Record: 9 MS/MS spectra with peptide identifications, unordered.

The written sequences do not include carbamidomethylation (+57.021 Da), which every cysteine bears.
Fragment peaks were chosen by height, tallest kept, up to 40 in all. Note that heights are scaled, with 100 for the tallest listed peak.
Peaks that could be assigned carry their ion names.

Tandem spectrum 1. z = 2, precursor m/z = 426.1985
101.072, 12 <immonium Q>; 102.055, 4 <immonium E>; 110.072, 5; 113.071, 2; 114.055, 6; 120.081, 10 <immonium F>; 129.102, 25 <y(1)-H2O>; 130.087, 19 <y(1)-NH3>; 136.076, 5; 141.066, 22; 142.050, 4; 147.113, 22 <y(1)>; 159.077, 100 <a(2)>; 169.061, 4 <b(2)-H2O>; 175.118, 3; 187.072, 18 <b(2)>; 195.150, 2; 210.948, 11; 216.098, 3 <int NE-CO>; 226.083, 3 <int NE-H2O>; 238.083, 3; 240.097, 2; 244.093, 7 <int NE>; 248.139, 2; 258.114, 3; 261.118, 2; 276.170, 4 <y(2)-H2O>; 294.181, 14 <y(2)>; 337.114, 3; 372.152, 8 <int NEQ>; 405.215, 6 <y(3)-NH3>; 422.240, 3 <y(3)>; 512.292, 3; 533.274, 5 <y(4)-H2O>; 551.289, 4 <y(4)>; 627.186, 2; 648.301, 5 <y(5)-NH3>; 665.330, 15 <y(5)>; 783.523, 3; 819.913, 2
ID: DANEQFK (confident)
Chemical formula: C36H54N10O14
Bonds covered: 5 of 6
Species: Cupriavidus necator

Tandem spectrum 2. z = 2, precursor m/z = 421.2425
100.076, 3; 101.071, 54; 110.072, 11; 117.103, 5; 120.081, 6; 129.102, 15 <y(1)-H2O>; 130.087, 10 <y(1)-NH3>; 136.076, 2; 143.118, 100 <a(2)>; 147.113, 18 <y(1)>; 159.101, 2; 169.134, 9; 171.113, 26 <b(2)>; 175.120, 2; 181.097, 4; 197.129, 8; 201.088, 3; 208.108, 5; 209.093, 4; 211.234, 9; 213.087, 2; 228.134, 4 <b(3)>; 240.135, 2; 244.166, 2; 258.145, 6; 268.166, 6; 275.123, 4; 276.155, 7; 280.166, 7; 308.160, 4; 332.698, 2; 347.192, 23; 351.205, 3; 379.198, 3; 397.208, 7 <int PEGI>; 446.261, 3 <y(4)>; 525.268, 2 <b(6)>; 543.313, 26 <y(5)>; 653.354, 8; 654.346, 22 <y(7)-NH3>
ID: VAGAPEGIK (confident)
Chemical formula: C37H64N10O12
Bonds covered: 6 of 8
Species: Cupriavidus necator

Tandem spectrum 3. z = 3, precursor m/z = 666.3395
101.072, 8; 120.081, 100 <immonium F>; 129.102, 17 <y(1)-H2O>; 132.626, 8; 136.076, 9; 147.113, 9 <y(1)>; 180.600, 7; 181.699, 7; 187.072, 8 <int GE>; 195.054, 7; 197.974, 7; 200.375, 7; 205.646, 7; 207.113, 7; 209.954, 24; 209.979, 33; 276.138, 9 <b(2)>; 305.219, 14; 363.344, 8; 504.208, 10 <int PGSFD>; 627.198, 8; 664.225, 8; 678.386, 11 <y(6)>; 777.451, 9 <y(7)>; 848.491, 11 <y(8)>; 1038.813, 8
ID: M[+15.9949]KGELPGSFDAAVEAFIAK (probable)
Chemical formula: C90H141N21O28S
Bonds covered: 5 of 18
Species: Cupriavidus necator

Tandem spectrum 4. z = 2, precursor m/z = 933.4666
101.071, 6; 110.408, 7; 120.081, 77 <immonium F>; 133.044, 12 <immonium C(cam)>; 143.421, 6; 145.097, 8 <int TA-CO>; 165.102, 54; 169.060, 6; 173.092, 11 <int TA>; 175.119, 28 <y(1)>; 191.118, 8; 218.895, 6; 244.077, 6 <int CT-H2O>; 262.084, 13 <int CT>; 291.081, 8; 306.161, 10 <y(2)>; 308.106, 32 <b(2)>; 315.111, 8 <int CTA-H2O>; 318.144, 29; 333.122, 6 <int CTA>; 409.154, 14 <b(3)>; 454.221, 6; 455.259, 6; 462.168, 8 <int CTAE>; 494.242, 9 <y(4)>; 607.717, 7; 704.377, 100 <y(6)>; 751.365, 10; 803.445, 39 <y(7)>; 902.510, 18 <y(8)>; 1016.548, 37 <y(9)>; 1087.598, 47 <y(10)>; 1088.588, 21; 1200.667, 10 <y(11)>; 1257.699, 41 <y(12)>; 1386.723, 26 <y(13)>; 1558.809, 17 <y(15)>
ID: FCTAEGLANVVPLSTMR (confident)
Chemical formula: C80H132N22O25S2
Bonds covered: 13 of 16
Species: Cupriavidus necator

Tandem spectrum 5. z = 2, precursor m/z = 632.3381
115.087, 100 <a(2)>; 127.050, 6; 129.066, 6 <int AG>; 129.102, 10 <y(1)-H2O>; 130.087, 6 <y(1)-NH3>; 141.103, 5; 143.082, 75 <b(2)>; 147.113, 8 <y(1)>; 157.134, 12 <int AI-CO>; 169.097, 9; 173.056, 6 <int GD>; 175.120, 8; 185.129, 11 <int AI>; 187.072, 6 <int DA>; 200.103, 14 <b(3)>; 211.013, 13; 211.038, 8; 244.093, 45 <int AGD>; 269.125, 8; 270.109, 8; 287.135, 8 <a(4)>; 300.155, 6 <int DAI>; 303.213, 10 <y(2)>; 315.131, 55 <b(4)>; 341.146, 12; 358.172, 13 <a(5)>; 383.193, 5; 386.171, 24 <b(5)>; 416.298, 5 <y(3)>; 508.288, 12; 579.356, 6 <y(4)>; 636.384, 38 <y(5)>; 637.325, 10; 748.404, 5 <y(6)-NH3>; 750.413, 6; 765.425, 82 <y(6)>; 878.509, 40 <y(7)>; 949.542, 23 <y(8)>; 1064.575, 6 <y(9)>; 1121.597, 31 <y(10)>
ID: AAGDAIEGYIRK (confident)
Chemical formula: C55H90N16O18
Bonds covered: 10 of 11
Species: Cupriavidus necator

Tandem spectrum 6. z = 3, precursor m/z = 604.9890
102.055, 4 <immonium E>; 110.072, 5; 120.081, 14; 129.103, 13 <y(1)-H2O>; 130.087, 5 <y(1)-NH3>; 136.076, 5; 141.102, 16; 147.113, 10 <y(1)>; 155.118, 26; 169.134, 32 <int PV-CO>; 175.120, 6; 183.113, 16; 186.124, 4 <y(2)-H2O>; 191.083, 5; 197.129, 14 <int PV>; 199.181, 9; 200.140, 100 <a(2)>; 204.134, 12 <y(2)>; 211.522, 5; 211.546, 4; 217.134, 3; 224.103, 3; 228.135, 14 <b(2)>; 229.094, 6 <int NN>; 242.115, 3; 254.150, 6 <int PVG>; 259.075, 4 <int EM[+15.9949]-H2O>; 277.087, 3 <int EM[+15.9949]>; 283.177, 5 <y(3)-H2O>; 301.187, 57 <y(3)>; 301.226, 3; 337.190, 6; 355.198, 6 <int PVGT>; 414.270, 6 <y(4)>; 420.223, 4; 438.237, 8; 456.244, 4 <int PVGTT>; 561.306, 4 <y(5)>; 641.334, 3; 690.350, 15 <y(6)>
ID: NIPVGTTINNVEM[+15.9949]LPGK (probable)
Chemical formula: C78H133N21O26S
Bonds covered: 7 of 16
Species: Cupriavidus necator

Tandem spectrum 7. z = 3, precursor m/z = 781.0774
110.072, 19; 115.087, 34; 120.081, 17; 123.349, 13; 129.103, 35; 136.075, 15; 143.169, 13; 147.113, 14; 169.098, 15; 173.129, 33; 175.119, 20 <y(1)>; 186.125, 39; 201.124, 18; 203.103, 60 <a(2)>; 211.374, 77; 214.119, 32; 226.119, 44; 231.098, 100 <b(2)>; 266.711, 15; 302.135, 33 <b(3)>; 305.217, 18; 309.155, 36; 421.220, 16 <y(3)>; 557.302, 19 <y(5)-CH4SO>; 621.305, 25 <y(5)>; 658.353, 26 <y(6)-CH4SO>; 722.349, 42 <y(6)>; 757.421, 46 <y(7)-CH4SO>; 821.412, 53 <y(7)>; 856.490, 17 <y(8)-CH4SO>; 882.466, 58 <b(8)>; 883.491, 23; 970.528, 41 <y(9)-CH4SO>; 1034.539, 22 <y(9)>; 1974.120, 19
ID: TEAPLRDVPQTVNVVTAEVM[+15.9949]R (probable)
Chemical formula: C99H169N29O34S
Bonds covered: 9 of 20

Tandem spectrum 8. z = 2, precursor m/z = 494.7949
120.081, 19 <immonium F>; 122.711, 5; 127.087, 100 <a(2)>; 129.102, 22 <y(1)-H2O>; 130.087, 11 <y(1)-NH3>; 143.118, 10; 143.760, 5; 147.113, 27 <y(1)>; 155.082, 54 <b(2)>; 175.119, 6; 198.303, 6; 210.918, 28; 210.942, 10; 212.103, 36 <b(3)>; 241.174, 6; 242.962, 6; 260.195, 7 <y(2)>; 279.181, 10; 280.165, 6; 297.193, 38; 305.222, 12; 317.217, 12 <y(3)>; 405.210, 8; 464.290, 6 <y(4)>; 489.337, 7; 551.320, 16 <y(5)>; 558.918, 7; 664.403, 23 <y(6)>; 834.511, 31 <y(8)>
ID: GPGILSFGLK (confident)
Chemical formula: C47H77N11O12
Bonds covered: 8 of 9
Species: Cupriavidus necator

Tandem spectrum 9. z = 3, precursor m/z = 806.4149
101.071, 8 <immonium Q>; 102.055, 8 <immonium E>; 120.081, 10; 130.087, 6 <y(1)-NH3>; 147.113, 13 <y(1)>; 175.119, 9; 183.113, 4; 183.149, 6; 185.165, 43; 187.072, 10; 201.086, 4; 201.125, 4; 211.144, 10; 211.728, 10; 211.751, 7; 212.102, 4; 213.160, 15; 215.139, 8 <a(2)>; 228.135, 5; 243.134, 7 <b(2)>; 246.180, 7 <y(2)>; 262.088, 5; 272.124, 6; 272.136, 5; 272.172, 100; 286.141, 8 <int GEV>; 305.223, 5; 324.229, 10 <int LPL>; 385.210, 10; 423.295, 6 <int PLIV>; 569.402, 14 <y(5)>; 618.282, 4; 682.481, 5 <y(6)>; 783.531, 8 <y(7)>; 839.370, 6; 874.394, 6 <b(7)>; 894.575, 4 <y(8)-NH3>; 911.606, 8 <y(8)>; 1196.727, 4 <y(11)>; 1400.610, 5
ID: LENM[+15.9949]LEQM[+15.9949]AEGEVQTLPLIVK (probable)
Chemical formula: C104H177N25O36S2
Bonds covered: 9 of 20
Species: Cupriavidus necator

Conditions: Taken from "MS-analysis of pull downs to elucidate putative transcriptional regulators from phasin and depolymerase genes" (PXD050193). Species: Cupriavidus necator H16. Digest: trypsin. MS instrument: Q Exactive HF. Peaks come from MaxQuant's processed lists, in which most multiply charged fragments are given as 1+.